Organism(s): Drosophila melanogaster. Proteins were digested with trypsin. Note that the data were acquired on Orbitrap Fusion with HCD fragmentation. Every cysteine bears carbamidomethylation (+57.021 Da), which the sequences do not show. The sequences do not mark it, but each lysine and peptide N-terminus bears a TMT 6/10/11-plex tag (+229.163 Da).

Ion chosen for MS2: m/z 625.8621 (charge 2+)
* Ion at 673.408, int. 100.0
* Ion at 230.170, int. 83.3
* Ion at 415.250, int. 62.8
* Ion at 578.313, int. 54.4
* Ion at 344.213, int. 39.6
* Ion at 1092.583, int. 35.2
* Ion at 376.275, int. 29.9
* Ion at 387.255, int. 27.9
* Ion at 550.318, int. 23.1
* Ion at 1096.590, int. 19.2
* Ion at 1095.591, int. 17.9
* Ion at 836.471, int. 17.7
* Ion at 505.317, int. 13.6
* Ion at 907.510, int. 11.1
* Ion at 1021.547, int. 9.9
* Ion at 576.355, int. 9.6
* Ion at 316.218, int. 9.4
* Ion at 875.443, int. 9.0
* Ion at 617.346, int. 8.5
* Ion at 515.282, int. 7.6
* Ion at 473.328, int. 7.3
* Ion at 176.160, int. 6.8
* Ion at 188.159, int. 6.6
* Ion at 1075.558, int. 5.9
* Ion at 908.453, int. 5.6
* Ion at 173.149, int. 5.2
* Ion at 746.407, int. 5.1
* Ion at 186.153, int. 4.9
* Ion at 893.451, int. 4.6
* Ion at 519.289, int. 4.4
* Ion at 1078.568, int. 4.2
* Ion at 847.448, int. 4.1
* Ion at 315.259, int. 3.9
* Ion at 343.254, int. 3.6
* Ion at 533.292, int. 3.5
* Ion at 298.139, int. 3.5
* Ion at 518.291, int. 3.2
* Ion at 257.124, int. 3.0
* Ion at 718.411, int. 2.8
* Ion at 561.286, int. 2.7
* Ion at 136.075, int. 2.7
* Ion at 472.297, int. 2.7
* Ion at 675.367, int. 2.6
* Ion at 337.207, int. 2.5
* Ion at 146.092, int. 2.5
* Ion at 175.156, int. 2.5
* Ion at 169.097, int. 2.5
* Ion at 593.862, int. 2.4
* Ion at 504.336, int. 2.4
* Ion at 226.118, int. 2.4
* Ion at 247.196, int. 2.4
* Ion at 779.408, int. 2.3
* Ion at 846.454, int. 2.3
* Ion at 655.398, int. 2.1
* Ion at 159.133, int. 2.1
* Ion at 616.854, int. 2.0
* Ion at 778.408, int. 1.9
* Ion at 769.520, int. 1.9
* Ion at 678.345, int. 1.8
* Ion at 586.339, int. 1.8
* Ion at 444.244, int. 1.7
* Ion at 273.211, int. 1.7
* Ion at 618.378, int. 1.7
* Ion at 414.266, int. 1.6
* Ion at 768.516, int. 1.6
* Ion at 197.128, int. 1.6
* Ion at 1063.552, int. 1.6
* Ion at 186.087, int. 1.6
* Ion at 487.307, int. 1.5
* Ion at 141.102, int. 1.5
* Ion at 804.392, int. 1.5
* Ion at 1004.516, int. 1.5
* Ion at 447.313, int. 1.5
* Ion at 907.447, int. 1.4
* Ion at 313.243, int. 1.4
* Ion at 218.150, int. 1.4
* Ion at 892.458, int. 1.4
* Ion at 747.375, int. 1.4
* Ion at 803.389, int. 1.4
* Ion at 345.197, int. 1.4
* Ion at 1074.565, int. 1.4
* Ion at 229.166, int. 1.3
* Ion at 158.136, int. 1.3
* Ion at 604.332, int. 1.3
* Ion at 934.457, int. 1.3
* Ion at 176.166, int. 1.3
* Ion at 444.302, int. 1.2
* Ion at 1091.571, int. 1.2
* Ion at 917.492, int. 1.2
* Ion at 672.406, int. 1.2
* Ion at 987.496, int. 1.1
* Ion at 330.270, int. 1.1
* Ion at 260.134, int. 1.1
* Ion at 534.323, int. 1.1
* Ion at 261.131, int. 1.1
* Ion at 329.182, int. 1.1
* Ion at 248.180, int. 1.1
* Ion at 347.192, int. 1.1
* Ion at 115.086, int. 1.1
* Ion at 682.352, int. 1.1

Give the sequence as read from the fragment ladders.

The precursor is at m/z 625.8621, its charge is 2+, and its neutral mass is 1249.710 Da.

Start at 19.018 (water plus a proton) and follow the y series from the C-terminus:
y1 376.275: +357.257 = K(+229.16)
y2 505.317: +129.042 = E
y3 576.355: +71.038 = A
y4 673.408: +97.053 = P
y5 836.471: +163.063 = Y
y6 907.510: +71.039 = A
MH+ - last y ion: 343.21 = N with the terminal +229.16

b ions in order from the N-terminus, measured from a proton (1.007):
b1 344.213: +343.206 = N with the terminal +229.16
b2 415.250: +71.037 = A
b3 578.313: +163.063 = Y
b4 675.367: +97.054 = P
b5 746.407: +71.040 = A
b6 875.443: +129.036 = E
The last b ion falls 357.26 short of MH+ minus water, which corresponds to K(+229.16)

The spectrum is assigned to NAYPAEK, calculated mass 1249.707 Da.

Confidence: confident, 99%
Ions assigned: 136.075 [imm Y], 141.102 [internal-PA-CO], 169.097 [internal-PA], 230.170 [whole tag], 298.139 [internal-PAE], 316.218 [a1], 337.207 [y4^2+], 344.213 [b1], 376.275 [y1], 387.255 [a2], 415.250 [b2], 487.307 [y2-H2O], 505.317 [y2], 550.318 [a3], 561.286 [b3-NH3], 576.355 [y3], 578.313 [b3], 616.854 [parent-H2O^2+], 617.346 [parent-NH3^2+], 655.398 [y4-H2O], 673.408 [y4], 675.367 [b4], 718.411 [a5], 746.407 [b5], 836.471 [y5], 847.448 [a6], 875.443 [b6], 907.510 [y6]